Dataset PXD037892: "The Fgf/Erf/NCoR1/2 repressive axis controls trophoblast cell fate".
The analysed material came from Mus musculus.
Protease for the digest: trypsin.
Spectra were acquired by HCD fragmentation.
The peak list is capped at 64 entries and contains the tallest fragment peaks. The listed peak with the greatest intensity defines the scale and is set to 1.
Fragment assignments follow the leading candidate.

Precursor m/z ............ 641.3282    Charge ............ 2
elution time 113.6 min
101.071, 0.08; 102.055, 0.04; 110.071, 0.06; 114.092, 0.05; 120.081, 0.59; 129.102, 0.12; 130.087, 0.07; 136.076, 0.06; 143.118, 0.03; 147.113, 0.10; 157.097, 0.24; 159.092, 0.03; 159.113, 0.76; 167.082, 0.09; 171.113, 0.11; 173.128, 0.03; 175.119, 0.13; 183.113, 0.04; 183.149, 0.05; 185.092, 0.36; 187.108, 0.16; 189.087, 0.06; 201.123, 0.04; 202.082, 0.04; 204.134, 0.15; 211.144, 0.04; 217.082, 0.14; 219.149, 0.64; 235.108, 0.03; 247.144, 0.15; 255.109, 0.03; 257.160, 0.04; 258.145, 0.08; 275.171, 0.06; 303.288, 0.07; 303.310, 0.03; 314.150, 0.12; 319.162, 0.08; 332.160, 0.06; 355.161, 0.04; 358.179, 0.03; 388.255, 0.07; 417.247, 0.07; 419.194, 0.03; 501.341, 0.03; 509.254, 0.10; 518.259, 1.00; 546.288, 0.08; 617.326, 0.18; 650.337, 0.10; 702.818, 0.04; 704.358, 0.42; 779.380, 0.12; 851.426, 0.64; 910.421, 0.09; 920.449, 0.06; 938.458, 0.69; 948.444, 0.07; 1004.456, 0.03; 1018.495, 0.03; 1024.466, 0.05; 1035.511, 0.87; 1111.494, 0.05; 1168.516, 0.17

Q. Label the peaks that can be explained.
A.
| m/z | ion |
|---|---|
| 175.12 | y1 |
| 417.25 | y3 |
| 546.29 | y4 |
| 617.33 | y5 |
| 704.36 | y6 |
| 851.43 | y7 |
| 938.46 | y8 |
| 1035.51 | y9 |
| 518.26 | y9 2+ |
| 247.14 | b2 |
| 920.45 | y8-H2O |
| 509.25 | y9-H2O 2+ |
| 219.15 | a2 |
| 157.10 | PS-CO internal |
| 167.08 | PS-H2O internal |
| 185.09 | PS internal |
| 235.11 | SF internal |
| 314.15 | PSF-H2O internal |
| 332.16 | PSF internal |
| 419.19 | PSFS internal |
| 102.06 | immonium E |
| 120.08 | immonium F |

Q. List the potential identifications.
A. FVPSFSAEIER
Posterior probability: 0.99
Next best: none in contention

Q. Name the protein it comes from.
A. Origin recognition complex subunit 2 (Orc2, Q60862), residues 278 to 288.